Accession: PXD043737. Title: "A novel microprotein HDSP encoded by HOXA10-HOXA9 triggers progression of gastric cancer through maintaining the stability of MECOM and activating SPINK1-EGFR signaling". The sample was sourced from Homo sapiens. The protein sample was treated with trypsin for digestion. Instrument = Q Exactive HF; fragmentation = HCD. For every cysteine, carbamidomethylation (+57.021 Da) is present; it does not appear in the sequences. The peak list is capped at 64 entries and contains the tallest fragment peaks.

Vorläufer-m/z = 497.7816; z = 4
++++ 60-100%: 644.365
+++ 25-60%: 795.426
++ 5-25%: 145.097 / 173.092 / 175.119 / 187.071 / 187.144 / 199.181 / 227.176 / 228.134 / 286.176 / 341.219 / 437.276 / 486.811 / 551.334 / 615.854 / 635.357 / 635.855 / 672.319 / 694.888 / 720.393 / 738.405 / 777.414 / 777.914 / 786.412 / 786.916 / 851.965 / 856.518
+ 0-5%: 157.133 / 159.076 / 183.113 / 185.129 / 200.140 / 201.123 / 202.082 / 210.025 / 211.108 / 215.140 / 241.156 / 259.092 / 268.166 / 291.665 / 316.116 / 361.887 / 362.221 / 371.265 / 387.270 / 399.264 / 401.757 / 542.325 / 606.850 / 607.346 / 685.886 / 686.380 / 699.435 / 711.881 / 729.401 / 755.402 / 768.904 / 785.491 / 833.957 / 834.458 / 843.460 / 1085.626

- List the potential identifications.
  {"TALINSTGEEVAMRKLVR": 0.99}

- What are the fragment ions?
  145.097 = a2+, 157.133 = int(AL-CO), 159.076 = int(TG), 173.092 = b2+, 175.119 = y1+, 185.129 = int(AL), 187.071 = int(GE), 199.181 = int(LI-CO), 200.140 = int(IN-CO), 202.082 = int(NS), 227.176 = int(LI), 228.134 = int(IN), 259.092 = int(EE), 268.166 = b3-H2O+, 286.176 = b3+, 316.116 = int(GEE), 341.219 = int(LIN), 371.265 = a4+, 387.270 = y3+, 399.264 = b4+, 401.757 = y6++, 437.276 = y7++, 486.811 = y8++, 542.325 = y9-H2O++, 551.334 = y9++, 606.850 = y10-H2O++, 607.346 = y10-NH3++, 615.854 = y10++, 635.357 = y11-H2O++, 635.855 = y11-NH3++, 644.365 = y11++, 685.886 = y12-H2O++, 686.380 = y12-NH3++, 694.888 = y12++, 729.401 = y13-H2O++, 738.405 = y13++, 786.916 = y14-NH3++, 795.426 = y14++, 843.460 = y15-NH3++, 851.965 = y15++, 856.518 = y7-NH3+

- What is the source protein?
  Prelamin-A/C (LMNA, P02545), residues 528 to 545.

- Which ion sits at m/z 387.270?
  Assignment for m/z 387.270: y3+, i.e. the last 3 residues (LVR), charge 1+.

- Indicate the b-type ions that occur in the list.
  b2, b3 and b4.

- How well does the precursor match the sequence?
  The mass error is +4.4 ppm, as the calculated m/z is 497.7794.